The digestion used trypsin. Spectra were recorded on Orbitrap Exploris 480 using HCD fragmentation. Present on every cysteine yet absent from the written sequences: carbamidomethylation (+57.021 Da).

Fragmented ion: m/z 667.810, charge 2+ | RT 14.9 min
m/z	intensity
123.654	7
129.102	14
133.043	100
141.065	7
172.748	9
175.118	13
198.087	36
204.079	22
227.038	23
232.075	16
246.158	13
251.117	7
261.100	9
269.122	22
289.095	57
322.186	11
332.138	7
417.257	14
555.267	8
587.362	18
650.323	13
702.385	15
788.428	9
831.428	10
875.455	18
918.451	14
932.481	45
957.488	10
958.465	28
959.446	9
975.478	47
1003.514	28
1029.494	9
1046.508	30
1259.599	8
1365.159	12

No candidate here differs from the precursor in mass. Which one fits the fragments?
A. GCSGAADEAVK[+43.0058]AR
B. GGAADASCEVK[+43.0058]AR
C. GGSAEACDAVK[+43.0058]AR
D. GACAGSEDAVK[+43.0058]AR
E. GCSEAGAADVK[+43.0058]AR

It's D: GACAGSEDAVK[+43.0058]AR. Match counts for b and y ions: 5 for A, 3 for B, 5 for C, 10 for D and 4 for E.

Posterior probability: 90%
Ion assignments: y1+ (175.118), y2+ (246.158), y3+ (417.257), y5+ (587.362), y6+ (702.385), y7+ (831.428), y8+ (918.451), y9+ (975.478), y10+ (1046.508), b3+ (289.095), y9-H2O+ (957.488), y9-NH3+ (958.465), y10-NH3+ (1029.494), a3+ (261.100), internal AC-CO (204.079), internal AC (232.075), imm(C(cam)) (133.043)